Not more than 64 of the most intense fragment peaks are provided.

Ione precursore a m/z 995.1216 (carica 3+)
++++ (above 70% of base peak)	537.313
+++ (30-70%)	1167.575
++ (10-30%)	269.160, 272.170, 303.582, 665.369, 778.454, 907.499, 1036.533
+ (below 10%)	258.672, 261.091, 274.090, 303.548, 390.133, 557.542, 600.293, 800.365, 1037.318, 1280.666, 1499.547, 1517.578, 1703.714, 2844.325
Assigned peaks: [(272.170, "y2"), (537.313, "y5"), (269.160, "y5²⁺"), (665.369, "y6"), (778.454, "y7"), (907.499, "y8"), (1036.533, "y9"), (1167.575, "y10"), (1280.666, "y11"), (600.293, "b5"), (800.365, "b7"), (1703.714, "b14"), (261.091, "int(ME)"), (390.133, "int(MEE)")]
Leading candidate: VNKEEEADENETEWLMEEIQPPAPR
Confidence: 90%
Theoretical neutral mass: 2982.3553 Da
Precursor mass error: -4.1 ppm
Share of listed intensity explained: 80%
Cleavages seen: 10 of 24
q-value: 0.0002
Measured neutral mass: 2982.343 Da
Order not shown by the fragments: V1-E5, E6-A7, D8-W14, P21-A23, P24-R25

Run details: This sample is of Bos taurus origin. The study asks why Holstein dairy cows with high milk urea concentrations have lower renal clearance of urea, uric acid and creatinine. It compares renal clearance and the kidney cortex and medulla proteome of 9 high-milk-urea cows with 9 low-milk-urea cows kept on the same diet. Recorded for this sample: strain: German Holstein; material: kidney cortex and medulla; medium: total mixed ration, 15% crude protein. Enzyme used for proteolysis: trypsin. Measurements were performed with Q Exactive HF as the instrument.